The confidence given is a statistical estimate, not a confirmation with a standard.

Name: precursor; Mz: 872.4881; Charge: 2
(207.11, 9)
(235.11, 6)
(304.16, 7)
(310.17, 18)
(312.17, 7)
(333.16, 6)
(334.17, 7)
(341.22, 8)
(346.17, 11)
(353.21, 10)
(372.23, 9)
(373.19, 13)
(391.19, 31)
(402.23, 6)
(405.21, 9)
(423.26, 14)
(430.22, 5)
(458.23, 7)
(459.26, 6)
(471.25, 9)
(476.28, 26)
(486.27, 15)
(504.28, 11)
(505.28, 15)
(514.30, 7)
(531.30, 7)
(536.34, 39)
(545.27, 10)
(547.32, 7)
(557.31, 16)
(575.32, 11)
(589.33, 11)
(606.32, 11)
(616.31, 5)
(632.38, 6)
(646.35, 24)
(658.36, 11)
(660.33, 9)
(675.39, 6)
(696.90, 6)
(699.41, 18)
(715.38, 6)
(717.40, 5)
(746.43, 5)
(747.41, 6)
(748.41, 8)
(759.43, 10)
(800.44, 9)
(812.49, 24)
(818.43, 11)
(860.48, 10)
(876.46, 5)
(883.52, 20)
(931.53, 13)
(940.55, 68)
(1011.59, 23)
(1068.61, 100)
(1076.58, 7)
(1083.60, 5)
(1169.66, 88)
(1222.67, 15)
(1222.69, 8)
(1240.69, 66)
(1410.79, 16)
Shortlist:
1) SFVGLATGAGALYLLYK | 99%
Formula: C84H130N18O22; Theoretical neutral mass: 1742.9607 Da; Intensity explained: 71%; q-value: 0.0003; Source protein: Armadillo repeat-containing protein 12 (Armc12, Q80X86)
What each peak is: [(207.11, "a2"), (235.11, "b2"), (304.16, "FVG internal"), (310.17, "y2"), (334.17, "b3"), (341.22, "VGLA internal"), (373.19, "b4-18"), (391.19, "b4"), (405.21, "GALY internal"), (423.26, "y3"), (476.28, "a5"), (486.27, "b5-18"), (504.28, "b5"), (536.34, "y4"), (547.32, "a6"), (557.31, "b6-18"), (575.32, "b6"), (658.36, "b7-18"), (696.90, "y14-18^2"), (699.41, "y5"), (715.38, "b8-18"), (746.43, "y15-18^2"), (812.49, "y6"), (883.52, "y7"), (940.55, "y8"), (1011.59, "y9"), (1068.61, "y10"), (1169.66, "y11"), (1222.69, "y12-18"), (1240.69, "y12"), (1410.79, "y14")]

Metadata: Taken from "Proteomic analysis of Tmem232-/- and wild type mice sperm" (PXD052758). The analysed material came from Mus musculus. Recorded for this sample: material: sperm from caudal epididymis; time: 8 weeks old; multiplexed genotypes: Tmem232 knockout and wild type. Protease for the digest: trypsin. The mass spectrometer was timsTOF Pro. The peak lists were processed by MaxQuant, which moves fragments of known charge to their 1+ m/z.